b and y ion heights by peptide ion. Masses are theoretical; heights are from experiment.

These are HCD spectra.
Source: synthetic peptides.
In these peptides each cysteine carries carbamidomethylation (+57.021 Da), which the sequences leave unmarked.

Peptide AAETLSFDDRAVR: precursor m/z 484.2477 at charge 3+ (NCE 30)
143.081 <310> <b2>; 175.119 <90> <y1>
251.166 <80> <y4++>; 272.124 <60> <b3>
308.680 <270> <y5++>; 345.224 <20> <y3>
366.193 <50> <y6++>; 373.172 <30> <b4>
439.728 <120> <y7++>; 483.244 <679> <y8++>
501.326 <40> <y4>; 539.786 <410> <y9++>
590.309 <899> <y10++>; 616.353 <10> <y5>
654.831 <999> <y11++>; 690.349 <220> <y12++>
731.379 <10> <y6>

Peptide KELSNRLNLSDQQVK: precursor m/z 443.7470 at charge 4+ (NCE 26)
147.113 <150> <y1>; 246.181 <60> <y2>
352.682 <40> <y6++>; 364.706 <30> <b6++>
371.229 <40> <b3>; 374.240 <70> <y3>
385.888 <30> <b10+++>; 421.248 <60> <b7++>
478.270 <999> <b8++>; 502.298 <120> <y4>
534.812 <559> <b9++>; 578.328 <90> <b10++>
617.325 <470> <y5>; 635.841 <110> <b11++>
699.870 <40> <b12++>; 704.357 <190> <y6>
763.900 <40> <b13++>

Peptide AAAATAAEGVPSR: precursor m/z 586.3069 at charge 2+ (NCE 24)
143.081 <180> <b2>; 175.119 <20> <y1>
214.119 <420> <b3>; 262.151 <20> <y2>
285.156 <290> <b4>; 359.204 <999> <y3>
386.203 <270> <b5>; 444.233 <50> <y9++>
457.241 <240> <b6>; 458.272 <120> <y4>
479.751 <40> <y10++>; 515.294 <569> <y5>
528.278 <120> <b7>; 550.788 <20> <y12++>
644.336 <480> <y6>; 657.320 <110> <b8>
714.342 <110> <b9>; 715.373 <859> <y7>
786.410 <659> <y8>; 813.410 <160> <b10>
887.458 <699> <y9>; 958.495 <210> <y10>
1029.532 <110> <y11>

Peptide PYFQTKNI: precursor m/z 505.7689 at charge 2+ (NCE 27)
132.102 <370> <y1>; 246.145 <320> <y2>
261.123 <769> <b2>; 374.240 <220> <y3>
408.192 <180> <b3>; 440.222 <440> <b7++>
475.287 <430> <y4>; 536.250 <220> <b4>
637.298 <170> <b5>; 750.414 <999> <y6>
765.393 <480> <b6>; 913.478 <509> <y7>

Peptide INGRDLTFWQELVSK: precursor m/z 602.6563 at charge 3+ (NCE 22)
147.113 <111> <y1>; 228.134 <83> <b2>
234.145 <361> <y2>; 333.213 <166> <y3>
352.203 <83> <y6++>; 385.711 <139> <b7++>
445.243 <888> <y7++>; 459.246 <166> <b8++>
518.777 <389> <y8++>; 552.285 <305> <b9++>
556.284 <55> <b5>; 575.340 <583> <y5>
616.315 <222> <b10++>; 669.368 <139> <b6>
680.836 <222> <b11++>; 703.398 <999> <y6>
737.378 <139> <b12++>; 770.416 <416> <b7>
786.912 <111> <b13++>; 789.917 <361> <y13++>
830.428 <28> <b14++>; 846.939 <583> <y14++>
889.478 <777> <y7>; 917.484 <611> <b8>
1036.546 <194> <y8>; 1103.563 <83> <b9>
1137.594 <28> <y9>

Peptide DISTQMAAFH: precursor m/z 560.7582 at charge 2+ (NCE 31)
156.077 <719> <y1>; 229.118 <699> <b2>
303.145 <490> <y2>; 316.150 <160> <b3>
352.663 <60> <y6++>; 374.182 <370> <y3>
403.187 <60> <y7++>; 445.219 <390> <y4>
446.703 <10> <y8++>; 545.257 <30> <b5>
576.260 <500> <y5>; 704.318 <240> <y6>
805.366 <260> <y7>; 892.398 <999> <y8>

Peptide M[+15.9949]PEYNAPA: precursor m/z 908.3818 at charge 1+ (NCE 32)
187.108 <706> <y2>; 245.095 <799> <b2>
258.145 <186> <y3>; 374.138 <999> <b3>
537.201 <320> <b4>; 651.244 <453> <b5>
722.281 <959> <b6>

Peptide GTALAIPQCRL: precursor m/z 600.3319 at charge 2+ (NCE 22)
132.102 <30> <y1>; 230.114 <40> <b3>
343.198 <80> <b4>; 414.235 <250> <b5>
485.779 <20> <y8++>; 521.297 <30> <y9++>
527.319 <320> <b6>; 534.785 <120> <b10++>
673.345 <999> <y5>; 786.429 <240> <y6>
857.466 <270> <y7>; 970.550 <20> <y8>

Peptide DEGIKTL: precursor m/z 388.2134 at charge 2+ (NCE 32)
132.102 <460> <y1>; 233.150 <270> <y2>
245.077 <719> <b2>; 302.098 <320> <b3>
361.245 <999> <y3>; 474.329 <70> <y4>
531.350 <480> <y5>; 644.325 <100> <b6>

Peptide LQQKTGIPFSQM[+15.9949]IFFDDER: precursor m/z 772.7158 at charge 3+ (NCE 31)
175.119 <110> <y1>; 242.150 <310> <b2>
304.162 <599> <y2>; 370.208 <110> <b3>
385.232 <10> <b7++>; 419.188 <160> <y3>
433.758 <40> <b8++>; 498.303 <40> <b4>
507.293 <30> <b9++>; 534.215 <190> <y4>
544.740 <30> <y8++>; 550.809 <30> <b10++>
599.351 <50> <b5>; 608.769 <20> <y9++>
614.838 <60> <b11++>; 652.285 <10> <y10++>
656.373 <140> <b6>; 681.284 <490> <y5>
688.356 <120> <b12++>; 769.457 <509> <b7>
774.345 <330> <y12++>; 828.352 <999> <y6>
941.436 <480> <y7>; 973.969 <20> <y16++>
1013.578 <70> <b9>; 1037.999 <10> <y17++>
1088.472 <190> <y8>; 1100.610 <40> <b10>
1216.530 <40> <y9>; 1228.668 <20> <b11>
1303.562 <80> <y10>; 1450.631 <10> <y11>
1547.683 <30> <y12>

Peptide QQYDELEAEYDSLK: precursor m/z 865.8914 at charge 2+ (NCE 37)
147.113 <770> <y1>; 257.124 <426> <b2>
260.197 <393> <y2>; 347.229 <999> <y3>
420.188 <147> <b3>; 462.256 <688> <y4>
625.319 <917> <y5>; 664.257 <49> <b5>
754.362 <426> <y6>; 825.399 <835> <y7>
954.441 <606> <y8>; 1067.526 <410> <y9>
1196.568 <197> <y10>; 1311.595 <197> <y11>
1474.658 <147> <y12>

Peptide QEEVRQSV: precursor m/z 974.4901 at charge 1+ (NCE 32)
258.108 <150> <b2>; 387.151 <200> <b3>
489.278 <170> <y4>; 588.346 <999> <y5>
642.321 <380> <b5>; 717.389 <380> <y6>
857.411 <390> <b7>

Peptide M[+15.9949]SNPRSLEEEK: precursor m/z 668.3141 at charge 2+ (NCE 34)
147.113 <999> <y1>; 235.075 <321> <b2>
276.155 <785> <y2>; 349.118 <143> <b3>
405.198 <250> <y3>; 466.219 <107> <b8++>
494.259 <214> <y8++>; 530.740 <107> <b9++>
534.241 <107> <y4>; 551.280 <214> <y9++>
594.796 <214> <y10++>; 602.271 <71> <b5>
647.325 <71> <y5>; 689.304 <71> <b6>
734.357 <107> <y6>; 802.388 <143> <b7>
931.430 <571> <b8>; 987.511 <571> <y8>
1060.473 <714> <b9>; 1101.553 <178> <y9>
1188.585 <143> <y10>; 1189.515 <464> <b10>